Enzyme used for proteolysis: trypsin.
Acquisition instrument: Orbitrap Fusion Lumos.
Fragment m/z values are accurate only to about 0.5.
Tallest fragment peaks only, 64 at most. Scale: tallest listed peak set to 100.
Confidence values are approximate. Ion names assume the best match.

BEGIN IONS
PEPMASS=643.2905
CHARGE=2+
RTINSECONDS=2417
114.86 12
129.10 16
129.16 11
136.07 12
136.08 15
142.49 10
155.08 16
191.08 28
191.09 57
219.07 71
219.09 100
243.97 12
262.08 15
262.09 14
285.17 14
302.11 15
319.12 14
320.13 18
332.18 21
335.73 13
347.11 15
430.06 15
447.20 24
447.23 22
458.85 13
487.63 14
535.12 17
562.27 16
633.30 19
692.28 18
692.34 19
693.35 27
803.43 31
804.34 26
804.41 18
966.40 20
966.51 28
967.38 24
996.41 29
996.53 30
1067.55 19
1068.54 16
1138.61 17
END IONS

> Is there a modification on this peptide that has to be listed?
Yes - oxidation on M1.

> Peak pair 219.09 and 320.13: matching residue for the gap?
Observed difference: 101.04. Matching residue: threonine (T). Residue mass: 101.05.

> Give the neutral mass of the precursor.
Taking the proton mass 1.00728 off the m/z and then multiplying by 2 gives 1284.566 Da.

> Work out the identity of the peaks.
129.10 (y1-H2O); 136.08 (imm Y); 191.09 (a2); 219.09 (b2); 302.11 (b3-H2O); 320.13 (b3); 332.18 (y3); 447.20 (y4); 562.27 (y5); 633.30 (y6); 803.43 (y8); 966.51 (y9); 1067.55 (y10); 1068.54 (y10 iso1); 1138.61 (y11)

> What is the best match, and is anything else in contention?
M[+15.9949]ATYGLADDGQK, near certain, 99%

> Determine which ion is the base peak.
Ion b2 is the peak at m/z 219.09: the first 2 residues (MA), charge 1+.